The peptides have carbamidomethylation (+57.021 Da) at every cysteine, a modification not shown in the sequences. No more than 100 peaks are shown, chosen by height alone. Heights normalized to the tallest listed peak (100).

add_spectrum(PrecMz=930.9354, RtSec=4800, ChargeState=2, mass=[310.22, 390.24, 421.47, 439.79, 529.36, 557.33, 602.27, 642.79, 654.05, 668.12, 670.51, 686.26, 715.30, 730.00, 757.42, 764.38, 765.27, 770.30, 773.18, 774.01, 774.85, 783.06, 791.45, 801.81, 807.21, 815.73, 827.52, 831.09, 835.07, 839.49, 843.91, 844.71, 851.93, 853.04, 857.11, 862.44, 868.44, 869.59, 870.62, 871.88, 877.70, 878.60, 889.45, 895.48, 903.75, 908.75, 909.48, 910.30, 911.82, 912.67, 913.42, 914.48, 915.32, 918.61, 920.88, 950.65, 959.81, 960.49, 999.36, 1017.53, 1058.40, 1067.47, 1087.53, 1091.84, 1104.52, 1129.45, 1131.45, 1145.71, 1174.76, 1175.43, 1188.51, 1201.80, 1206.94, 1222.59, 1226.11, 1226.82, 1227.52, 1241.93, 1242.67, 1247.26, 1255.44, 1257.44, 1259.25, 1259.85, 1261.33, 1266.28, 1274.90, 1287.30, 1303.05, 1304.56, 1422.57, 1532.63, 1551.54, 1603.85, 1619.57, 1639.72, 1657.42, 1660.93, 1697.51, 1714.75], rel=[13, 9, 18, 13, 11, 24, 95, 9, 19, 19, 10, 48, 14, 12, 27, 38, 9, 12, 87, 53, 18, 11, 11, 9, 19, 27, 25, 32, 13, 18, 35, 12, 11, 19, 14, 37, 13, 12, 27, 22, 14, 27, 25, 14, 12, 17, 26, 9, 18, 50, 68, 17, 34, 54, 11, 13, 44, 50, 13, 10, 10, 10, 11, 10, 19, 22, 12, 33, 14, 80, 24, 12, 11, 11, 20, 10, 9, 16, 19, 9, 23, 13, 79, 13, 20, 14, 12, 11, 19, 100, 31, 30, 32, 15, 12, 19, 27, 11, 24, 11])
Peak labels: y2 +YK = 310.22; y4 +YE = 602.27; y5 +I = 715.30; y6 +F = 862.44; y8 +NQ = 1104.52; y9 +A = 1175.43; y10 +E = 1304.56; y12 +DI = 1532.63; y13²⁺ +Q = 831.09; y14²⁺ +E = 895.48; b5 = 557.33; b6 +E = 686.26; b7 +A = 757.42; b9 +NQ = 999.36; b12 +FIY = 1422.57; b13 +E = 1551.54; b14 +Y = 1714.75; b6-H2O = 668.12; b10-NH3 = 1129.45
Candidates, best first:
1. AEQDIEANQFIYEYK [near certain]
Elemental formula: C84H121N19O29; Precursor mass error: -0.8 ppm; Cleavages seen: 12 of 14

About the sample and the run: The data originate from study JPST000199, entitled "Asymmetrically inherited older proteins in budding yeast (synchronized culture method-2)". The specimen is from Saccharomyces cerevisiae. Protein digestion was performed with trypsin. For these measurements the instrument was LTQ Orbitrap. Fragment m/z values are accurate only to about 0.5.